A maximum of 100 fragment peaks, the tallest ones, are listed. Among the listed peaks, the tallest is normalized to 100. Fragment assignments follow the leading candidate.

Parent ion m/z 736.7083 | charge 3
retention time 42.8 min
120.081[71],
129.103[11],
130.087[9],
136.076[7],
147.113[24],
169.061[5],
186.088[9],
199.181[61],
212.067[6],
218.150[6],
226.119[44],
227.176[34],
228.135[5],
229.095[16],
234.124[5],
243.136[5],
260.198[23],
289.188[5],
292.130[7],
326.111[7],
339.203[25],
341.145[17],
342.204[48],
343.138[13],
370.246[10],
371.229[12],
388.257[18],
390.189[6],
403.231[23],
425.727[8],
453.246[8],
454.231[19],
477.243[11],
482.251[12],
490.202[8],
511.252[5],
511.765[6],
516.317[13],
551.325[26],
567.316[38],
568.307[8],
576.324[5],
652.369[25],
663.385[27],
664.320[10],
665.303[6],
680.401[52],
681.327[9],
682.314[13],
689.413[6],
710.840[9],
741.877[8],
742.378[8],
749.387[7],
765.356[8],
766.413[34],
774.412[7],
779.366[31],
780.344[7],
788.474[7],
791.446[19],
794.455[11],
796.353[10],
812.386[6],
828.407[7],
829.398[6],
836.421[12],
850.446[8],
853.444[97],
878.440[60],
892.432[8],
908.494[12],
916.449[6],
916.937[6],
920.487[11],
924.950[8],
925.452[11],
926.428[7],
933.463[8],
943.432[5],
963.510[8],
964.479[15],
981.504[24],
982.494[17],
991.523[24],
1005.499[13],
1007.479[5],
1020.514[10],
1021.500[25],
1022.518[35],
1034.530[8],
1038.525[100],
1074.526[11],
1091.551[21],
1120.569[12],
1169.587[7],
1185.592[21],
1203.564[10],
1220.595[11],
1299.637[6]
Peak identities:
  147.11 y1
  260.20 y2
  388.26 y3
  551.33 y4
  652.37 y5
  766.41 y6
  853.44 y7
  981.50 y8
  1038.53 y9
  1185.59 y10
  1299.64 y11
  933.46 y16^2+
  227.18 b2
  342.20 b3
  567.32 b5
  680.40 b6
  908.49 b8
  129.10 y1-18
  130.09 y1-17
  370.25 y3-18
  371.23 y3-17
  749.39 y6-17
  836.42 y7-17
  964.48 y8-17
  482.25 y8-18^2+
  1020.51 y9-18
  1021.50 y9-17
  511.25 y9-17^2+
  924.95 y16-17^2+
  1005.50 b9-17
  199.18 a2
  186.09 GQ internal
  226.12 PQ internal
  228.14 IN internal
  229.10 NN internal
  292.13 YQ internal
  339.20 PQI internal
  341.15 DPQ internal
  343.14 NNN internal
  453.25 PQIN internal
  454.23 LDPQ internal
  120.08 imm F
  136.08 imm Y
  925.45 y16-17^2+ isotope
Proposed peptide: ILDPQINNNFGQSNTYQLK isolated at M+1, 90%
Molecular formula: C97H151N27O32; Intensity explained: 63%; Cleavages seen: 15 of 18; From protein: Transmembrane protease serine 11A (TMPRSS11A, Q6ZMR5); Species: Homo sapiens; Precursor neutral mass: 2207.103 Da (M+1 peak); Residues the ladder does not order: P4-Q5

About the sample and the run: The specimen is from Homo sapiens. The protease here was trypsin. How were the ions fragmented? By HCD.